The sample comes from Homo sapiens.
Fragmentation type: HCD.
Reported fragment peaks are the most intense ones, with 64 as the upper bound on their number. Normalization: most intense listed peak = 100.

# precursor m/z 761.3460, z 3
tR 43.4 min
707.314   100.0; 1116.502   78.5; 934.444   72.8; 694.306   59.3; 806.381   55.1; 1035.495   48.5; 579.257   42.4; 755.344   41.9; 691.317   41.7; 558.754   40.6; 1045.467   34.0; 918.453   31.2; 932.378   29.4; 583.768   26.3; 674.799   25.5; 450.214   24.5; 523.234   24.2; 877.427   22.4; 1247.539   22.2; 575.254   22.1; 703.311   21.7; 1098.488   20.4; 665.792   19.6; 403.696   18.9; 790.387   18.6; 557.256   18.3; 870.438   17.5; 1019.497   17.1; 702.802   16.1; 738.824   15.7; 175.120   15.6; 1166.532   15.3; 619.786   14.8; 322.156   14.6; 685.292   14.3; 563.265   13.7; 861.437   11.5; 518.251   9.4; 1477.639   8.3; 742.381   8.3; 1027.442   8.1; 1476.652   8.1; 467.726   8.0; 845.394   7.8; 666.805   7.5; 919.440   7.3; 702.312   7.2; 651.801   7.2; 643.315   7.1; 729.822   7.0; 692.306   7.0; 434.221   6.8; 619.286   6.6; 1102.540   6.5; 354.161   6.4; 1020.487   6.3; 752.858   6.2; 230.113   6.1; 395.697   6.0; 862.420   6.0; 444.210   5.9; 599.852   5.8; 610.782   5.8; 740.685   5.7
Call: IGSGEMGAGDGLAMTGAVQEQM(ox)R
Estimated probability: 0.99
Runners-up: none
Molecular formula: C90H152N28O35S3; Theoretical neutral mass: 2281.0137 Da; Precursor error: +1.1 ppm; Matched intensity: 63%; Protein: CDC42 small effector protein 1 (CDC42SE1, Q9NRR8); Location: 42-64
Annotated peaks:
m/z 175.12: y1
m/z 230.11: internal TGA
m/z 322.16: y2
m/z 354.16: y5(2+)
m/z 403.70: y6(2+)
m/z 444.21: b5
m/z 450.21: y3
m/z 467.73: y8(2+)
m/z 518.25: y9(2+)
m/z 575.25: b6
m/z 579.26: y4
m/z 583.77: y10(2+)
m/z 619.29: y11(2+)
m/z 643.32: y5-64
m/z 685.29: b8-18
m/z 703.31: b8
m/z 707.31: y5
m/z 742.38: y6-64
m/z 752.86: y14-18(2+)
m/z 755.34: precursor-18(3+)
m/z 806.38: y6
m/z 845.39: y17-18(2+)
m/z 877.43: y7
m/z 932.38: b11
m/z 934.44: y8
m/z 1035.50: y9
m/z 1045.47: b12
m/z 1098.49: b13-18
m/z 1102.54: y10-64
m/z 1116.50: b13
m/z 1166.53: y10
m/z 1247.54: b14
m/z 1476.65: b17